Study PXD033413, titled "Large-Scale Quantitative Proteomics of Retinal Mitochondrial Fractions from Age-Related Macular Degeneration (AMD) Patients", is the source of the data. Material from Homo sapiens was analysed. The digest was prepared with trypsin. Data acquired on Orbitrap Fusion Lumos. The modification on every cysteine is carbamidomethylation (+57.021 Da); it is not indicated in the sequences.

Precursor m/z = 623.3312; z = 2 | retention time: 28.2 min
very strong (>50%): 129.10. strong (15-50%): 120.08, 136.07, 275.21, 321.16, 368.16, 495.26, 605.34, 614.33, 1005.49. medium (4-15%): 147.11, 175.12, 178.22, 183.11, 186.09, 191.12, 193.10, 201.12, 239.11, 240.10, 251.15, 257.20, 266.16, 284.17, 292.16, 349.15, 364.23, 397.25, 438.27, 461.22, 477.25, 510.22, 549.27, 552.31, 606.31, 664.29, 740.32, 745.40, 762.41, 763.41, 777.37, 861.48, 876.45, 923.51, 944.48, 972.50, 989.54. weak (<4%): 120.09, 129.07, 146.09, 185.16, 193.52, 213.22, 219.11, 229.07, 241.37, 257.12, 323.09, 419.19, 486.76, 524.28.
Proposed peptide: QQQVTTYLHK [0.99]
Elemental formula: C55H88N16O17
Monoisotopic mass: 1244.6513 Da
Backbone bonds with an ion: 6 of 9
Organism: Homo sapiens
Observed mass: 1244.648 Da
Order not shown by the fragments: T5-Y7
Annotated peaks: 147.11 -> y1, 284.17 -> y2, 397.25 -> y3, 762.41 -> y6, 861.48 -> y7, 989.54 -> y8, 257.12 -> b2, 129.10 -> y1-H2O, 266.16 -> y2-H2O, 486.76 -> y8-NH3^2, 239.11 -> b2-H2O, 240.10 -> b2-NH3, 368.16 -> b3-NH3, 944.48 -> b8-H2O, 614.33 -> p-H2O^2, 136.07 -> imm Y